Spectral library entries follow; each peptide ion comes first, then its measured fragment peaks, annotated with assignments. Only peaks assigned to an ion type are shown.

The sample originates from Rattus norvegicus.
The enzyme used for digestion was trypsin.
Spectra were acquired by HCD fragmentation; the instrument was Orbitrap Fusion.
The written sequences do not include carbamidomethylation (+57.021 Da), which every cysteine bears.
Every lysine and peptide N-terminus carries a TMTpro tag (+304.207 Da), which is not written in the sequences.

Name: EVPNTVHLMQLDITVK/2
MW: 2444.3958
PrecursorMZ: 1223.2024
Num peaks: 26
251.150 8 internal HL
305.214 47 tag ion
313.151 6 internal PNT
357.177 7 internal QLD
406.262 9 a1
412.219 7 internal VPNT
434.257 93 b1
451.319 100 y1
505.331 19 a2
533.325 75 b2
549.277 12 internal PNTVH
550.388 23 y2
597.842 8 b8++
651.435 20 y3
663.364 8 b9++
744.421 10 b4
764.519 15 y4
845.467 14 b5
851.501 7 y12++
879.547 8 y5
916.540 8 a6
926.529 6 b6-H2O
944.536 19 b6
992.632 7 y6
1081.594 18 b7
1194.676 6 b8
Confidence in the match: 0.99

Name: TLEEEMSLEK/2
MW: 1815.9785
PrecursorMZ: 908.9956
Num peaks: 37
243.134 6 internal LE
259.092 7 internal EE
305.214 59 tag ion
372.176 4 internal LEE
378.267 15 a1
388.135 4 internal EEE
406.262 80 b1
451.319 100 y1
491.351 8 a2
501.335 10 b2-H2O
519.346 36 b2
562.351 10 y2-H2O
580.362 48 y2
620.393 9 a3
648.388 58 b3
693.446 29 y3
749.436 11 a4
777.431 46 b4
780.478 48 y4
878.478 11 a5
888.462 4 b5-H2O
899.991 10 prec-H2O++
906.473 80 b5
911.518 30 y5
1009.520 8 a6
1022.551 4 y6-H2O
1037.513 40 b6
1040.561 18 y6
1096.551 6 a7
1106.534 18 b7-H2O
1124.545 46 b7
1169.602 14 y7
1219.618 20 b8-H2O
1237.629 13 b8
1298.646 8 y8
1366.672 23 b9
1411.729 10 y9
Confidence in the match: 0.99